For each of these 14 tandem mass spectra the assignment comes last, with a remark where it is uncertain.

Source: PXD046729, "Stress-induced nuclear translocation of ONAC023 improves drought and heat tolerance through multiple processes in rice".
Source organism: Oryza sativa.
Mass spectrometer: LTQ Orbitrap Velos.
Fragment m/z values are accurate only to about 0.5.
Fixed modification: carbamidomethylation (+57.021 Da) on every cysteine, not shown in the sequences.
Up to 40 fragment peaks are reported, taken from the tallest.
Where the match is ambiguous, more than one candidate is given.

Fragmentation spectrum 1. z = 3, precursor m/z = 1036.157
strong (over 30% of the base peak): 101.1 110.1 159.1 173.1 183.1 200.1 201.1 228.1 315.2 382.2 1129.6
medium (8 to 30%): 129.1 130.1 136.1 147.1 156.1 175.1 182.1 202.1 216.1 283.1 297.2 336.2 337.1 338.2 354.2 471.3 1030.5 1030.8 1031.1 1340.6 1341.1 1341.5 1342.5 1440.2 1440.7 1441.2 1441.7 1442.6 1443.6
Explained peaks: no ion series assigned
Putative IDs: unassigned

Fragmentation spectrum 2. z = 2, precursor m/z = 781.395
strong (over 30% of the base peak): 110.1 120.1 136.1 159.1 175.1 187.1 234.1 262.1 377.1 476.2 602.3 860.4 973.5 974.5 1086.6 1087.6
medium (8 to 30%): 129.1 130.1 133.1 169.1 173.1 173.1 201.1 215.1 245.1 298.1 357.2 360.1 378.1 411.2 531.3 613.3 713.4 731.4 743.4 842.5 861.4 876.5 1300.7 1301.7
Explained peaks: no ion series assigned
Putative IDs: unidentified

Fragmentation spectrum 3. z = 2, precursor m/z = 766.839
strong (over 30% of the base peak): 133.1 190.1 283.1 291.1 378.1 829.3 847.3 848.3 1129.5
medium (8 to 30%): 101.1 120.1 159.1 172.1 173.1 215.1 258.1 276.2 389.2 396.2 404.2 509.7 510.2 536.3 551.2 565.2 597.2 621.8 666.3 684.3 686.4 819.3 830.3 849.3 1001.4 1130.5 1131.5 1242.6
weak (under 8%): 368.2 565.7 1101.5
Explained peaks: no ion series assigned
Putative IDs: unidentified

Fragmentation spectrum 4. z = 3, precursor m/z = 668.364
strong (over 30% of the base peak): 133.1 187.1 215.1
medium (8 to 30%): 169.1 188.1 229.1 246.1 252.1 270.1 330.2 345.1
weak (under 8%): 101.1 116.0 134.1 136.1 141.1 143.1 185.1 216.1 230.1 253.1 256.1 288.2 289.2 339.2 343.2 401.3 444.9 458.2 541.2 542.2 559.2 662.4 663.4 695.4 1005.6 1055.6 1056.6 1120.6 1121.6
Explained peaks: no ion series assigned
Putative IDs: unknown

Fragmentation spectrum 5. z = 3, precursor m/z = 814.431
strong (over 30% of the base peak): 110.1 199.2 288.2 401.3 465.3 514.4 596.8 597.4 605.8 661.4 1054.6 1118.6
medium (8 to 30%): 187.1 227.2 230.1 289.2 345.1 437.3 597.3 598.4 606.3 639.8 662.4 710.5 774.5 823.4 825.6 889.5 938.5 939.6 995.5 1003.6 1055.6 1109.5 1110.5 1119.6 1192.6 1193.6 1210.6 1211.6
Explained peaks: no ion series assigned
Putative IDs: not identified

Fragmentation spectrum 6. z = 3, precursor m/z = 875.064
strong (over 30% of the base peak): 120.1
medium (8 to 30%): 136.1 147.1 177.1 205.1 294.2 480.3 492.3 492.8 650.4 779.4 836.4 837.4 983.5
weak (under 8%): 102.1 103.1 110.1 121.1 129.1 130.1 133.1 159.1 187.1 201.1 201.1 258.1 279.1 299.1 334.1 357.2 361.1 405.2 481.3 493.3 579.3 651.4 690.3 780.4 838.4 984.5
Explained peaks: no ion series assigned
Putative IDs: none found

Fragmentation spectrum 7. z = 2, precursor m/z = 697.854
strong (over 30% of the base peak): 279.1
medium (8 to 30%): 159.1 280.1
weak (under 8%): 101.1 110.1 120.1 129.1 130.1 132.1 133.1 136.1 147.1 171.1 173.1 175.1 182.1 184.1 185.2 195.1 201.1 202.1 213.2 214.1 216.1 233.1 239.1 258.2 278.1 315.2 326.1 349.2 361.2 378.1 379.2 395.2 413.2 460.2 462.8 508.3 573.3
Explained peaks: no ion series assigned
Putative IDs: no confident match

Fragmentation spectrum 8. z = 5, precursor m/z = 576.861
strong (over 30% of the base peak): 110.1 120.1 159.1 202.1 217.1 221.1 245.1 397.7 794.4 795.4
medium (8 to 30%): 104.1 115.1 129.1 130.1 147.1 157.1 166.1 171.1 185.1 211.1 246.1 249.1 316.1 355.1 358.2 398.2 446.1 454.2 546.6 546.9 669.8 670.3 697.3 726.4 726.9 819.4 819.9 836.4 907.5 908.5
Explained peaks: no ion series assigned
Putative IDs: no confident match

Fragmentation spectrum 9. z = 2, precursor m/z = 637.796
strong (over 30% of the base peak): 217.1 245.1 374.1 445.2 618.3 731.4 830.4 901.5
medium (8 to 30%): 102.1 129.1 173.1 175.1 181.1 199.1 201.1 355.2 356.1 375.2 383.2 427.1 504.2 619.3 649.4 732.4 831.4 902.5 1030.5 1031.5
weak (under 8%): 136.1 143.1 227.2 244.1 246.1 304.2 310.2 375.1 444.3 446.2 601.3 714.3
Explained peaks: no ion series assigned
Putative IDs: unknown

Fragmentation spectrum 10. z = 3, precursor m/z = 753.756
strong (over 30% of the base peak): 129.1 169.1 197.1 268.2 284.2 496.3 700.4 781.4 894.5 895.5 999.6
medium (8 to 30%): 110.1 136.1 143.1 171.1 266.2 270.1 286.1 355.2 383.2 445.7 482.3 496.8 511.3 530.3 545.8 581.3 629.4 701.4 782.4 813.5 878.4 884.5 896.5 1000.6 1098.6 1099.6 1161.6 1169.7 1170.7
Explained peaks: no ion series assigned
Putative IDs: not identified

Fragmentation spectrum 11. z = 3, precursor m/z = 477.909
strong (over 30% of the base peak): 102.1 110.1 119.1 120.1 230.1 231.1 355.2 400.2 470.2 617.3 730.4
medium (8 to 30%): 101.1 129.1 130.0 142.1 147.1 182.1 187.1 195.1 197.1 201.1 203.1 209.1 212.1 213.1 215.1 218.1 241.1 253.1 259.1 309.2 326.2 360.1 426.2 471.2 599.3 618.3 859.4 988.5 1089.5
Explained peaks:
  147.1 y1
  218.1 y2
  110.1 y2²⁺
  617.3 y4
  309.2 y4²⁺
  730.4 y5
  230.1 b2
  129.1 y1-H2O
  201.1 y2-NH3
  599.3 y4-H2O
  212.1 b2-H2O
  213.1 b2-NH3
  101.1 a1
  618.3 y4+i
Putative IDs:
#1 QTELDLIRY(+79.97)AK selected as M+2	95%

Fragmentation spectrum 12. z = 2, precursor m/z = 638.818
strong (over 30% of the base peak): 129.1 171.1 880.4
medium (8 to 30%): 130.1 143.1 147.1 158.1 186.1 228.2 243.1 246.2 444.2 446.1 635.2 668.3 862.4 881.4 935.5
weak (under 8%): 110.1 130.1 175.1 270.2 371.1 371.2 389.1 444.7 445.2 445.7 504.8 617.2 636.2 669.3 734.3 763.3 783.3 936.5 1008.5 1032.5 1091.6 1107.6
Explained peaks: no ion series assigned
Putative IDs: none found

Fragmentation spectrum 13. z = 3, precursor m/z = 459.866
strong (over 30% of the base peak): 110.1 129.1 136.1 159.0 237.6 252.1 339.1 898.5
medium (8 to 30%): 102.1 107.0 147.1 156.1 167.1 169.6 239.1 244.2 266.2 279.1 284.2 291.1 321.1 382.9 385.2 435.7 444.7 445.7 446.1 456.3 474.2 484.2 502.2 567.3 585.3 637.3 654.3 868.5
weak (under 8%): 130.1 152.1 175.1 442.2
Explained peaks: no ion series assigned
Putative IDs: none found

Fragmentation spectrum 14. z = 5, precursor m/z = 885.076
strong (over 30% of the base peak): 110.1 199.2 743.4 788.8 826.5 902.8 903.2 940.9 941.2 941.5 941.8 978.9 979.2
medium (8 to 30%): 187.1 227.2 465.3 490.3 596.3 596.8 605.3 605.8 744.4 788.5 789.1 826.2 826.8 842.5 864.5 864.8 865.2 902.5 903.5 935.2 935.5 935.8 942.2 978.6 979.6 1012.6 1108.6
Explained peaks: no ion series assigned
Putative IDs: none found